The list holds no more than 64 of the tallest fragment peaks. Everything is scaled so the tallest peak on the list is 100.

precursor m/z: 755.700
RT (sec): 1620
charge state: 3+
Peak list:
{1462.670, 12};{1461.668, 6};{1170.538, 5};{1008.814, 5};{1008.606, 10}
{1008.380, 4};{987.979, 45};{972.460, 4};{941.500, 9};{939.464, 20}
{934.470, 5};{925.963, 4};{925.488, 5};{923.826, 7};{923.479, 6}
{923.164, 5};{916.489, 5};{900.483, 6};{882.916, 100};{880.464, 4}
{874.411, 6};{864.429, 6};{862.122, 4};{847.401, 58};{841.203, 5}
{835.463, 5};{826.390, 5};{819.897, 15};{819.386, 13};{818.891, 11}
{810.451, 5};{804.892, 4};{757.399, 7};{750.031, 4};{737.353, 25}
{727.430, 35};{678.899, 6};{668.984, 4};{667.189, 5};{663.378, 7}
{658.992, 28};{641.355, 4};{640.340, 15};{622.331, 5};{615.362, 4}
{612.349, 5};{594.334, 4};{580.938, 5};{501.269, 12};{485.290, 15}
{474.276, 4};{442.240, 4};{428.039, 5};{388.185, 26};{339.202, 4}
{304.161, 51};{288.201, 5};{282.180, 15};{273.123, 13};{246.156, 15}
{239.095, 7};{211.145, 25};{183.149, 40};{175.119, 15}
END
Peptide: [+27.9949]-VYPIAGYGAMQVGAHRFDER (prob. 0.40)
Measured neutral mass: 2264.078 Da
Assignments: 175.119 y1+ | 304.161 y2+ | 737.353 y13++ | 818.891 y14++ | 847.401 y15++ | 882.916 y16++ | 939.464 y17++ | 987.979 y18++ | 658.992 y18+++ | 388.185 b3+ | 501.269 b4+ | 874.411 y16-NH3++ | 273.123 b2-H2O+ | 972.460 b18-H2O++ | 750.031 parent-NH3+++ | 183.149 internal PI-CO | 211.145 internal PI | 282.180 internal PIA | 339.202 internal PIAG | 819.386 y14++ M+1

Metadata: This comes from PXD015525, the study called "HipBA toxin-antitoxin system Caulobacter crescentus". The sample analysed here came from Caulobacter vibrioides NA1000. Conditions of this sample: strain: NA1000; material: cells; genotype: wild type; time: exponential phase; medium: PYE; extract: SCX fraction, IMAC phosphopeptide enrichment. The digestion used trypsin. Instrument: Q Exactive, HCD.